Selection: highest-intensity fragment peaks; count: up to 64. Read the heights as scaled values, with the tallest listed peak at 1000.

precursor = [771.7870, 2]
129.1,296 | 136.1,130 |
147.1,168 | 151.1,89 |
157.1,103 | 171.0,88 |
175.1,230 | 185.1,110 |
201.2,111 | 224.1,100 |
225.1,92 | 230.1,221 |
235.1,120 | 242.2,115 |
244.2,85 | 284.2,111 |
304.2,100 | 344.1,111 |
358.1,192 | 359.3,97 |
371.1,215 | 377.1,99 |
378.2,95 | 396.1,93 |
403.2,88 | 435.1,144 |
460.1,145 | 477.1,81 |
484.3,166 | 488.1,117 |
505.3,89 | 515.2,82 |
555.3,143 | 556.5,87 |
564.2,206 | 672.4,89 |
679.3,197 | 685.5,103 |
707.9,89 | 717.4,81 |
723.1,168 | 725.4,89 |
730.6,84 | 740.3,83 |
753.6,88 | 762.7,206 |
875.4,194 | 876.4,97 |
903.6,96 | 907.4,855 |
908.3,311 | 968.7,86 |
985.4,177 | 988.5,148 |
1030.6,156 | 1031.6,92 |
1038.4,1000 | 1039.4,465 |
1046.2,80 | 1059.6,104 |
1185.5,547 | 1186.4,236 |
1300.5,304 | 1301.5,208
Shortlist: {"GANDFMC[Nethylmaleimide]DEMER": 0.99}
PTMs: N-ethylmaleimide on C7
Molecular formula: C61H91N17O24S3
Monoisotopic mass: 1541.5585 Da
Matched intensity: 54%
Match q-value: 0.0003
Observed mass: 1541.559 Da
Fragment matches: {"175.1": "y1 +R", "304.2": "y2 +E", "435.1": "y3 +M", "564.2": "y4 +E", "679.3": "y5 +D", "907.4": "y6 +C[Nethylmaleimide]", "1038.4": "y7 +M", "1185.5": "y8 +F", "1300.5": "y9 +D", "707.9": "y10++ +N", "129.1": "b2 +GA", "358.1": "b4 +ND", "505.3": "b5 +F", "157.1": "y1-H2O", "477.1": "a5", "762.7": "p-H2O++", "908.3": "y6 13C", "1039.4": "y7 13C", "1186.4": "y8 13C", "1301.5": "y9 13C"}

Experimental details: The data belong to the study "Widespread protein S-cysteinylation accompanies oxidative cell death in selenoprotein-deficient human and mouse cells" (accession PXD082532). Organisms in this study: Homo sapiens and Mus musculus. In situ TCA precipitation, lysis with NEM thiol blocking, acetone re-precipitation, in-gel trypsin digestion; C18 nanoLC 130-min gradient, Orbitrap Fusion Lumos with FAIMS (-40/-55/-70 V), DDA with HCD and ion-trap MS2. Experimental condition: extract: in-gel tryptic digest. The protease used was trypsin. Acquisition details: instrument Orbitrap Fusion Lumos, fragmentation HCD. MS2 resolution: low (0.5 m/z tolerance).